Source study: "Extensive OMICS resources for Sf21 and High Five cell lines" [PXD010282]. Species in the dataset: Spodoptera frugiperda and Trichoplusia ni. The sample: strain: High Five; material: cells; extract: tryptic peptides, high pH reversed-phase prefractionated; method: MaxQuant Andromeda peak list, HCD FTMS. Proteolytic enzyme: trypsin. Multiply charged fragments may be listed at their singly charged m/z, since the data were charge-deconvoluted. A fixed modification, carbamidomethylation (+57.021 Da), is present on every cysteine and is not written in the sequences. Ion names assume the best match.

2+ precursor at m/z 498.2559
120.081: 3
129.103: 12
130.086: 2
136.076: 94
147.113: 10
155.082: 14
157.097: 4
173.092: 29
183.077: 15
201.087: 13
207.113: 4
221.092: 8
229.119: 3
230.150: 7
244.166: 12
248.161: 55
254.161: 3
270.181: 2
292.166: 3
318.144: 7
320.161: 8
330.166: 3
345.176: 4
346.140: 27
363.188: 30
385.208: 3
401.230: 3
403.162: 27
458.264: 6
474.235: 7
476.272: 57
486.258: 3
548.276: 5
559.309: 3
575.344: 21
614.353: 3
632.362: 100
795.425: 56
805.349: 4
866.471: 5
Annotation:
147.113,y1
248.161,y2
363.188,y3
476.272,y4
575.344,y5
632.362,y6
795.425,y7
866.471,y8
201.087,b2
129.103,y1-H2O
130.086,y1-NH3
230.150,y2-H2O
345.176,y3-H2O
458.264,y4-H2O
614.353,y6-H2O
183.077,b2-H2O
346.140,b3-H2O
403.162,b4-H2O
173.092,a2
157.097,int(GV)
221.092,int(YG)
229.119,int(ID)
270.181,int(GVI)
320.161,int(YGV)
330.166,int(IDT)
385.208,int(GVID)
136.076,imm. Y
First choice: EAYGVIDTK (confidence 99%)
PTMs: none
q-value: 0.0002
From protein: Phospholipase B-like (LOC113499113, A0A7E5W3S0)
Protein's organism: Trichoplusia ni
Precursor neutral mass: 994.497 Da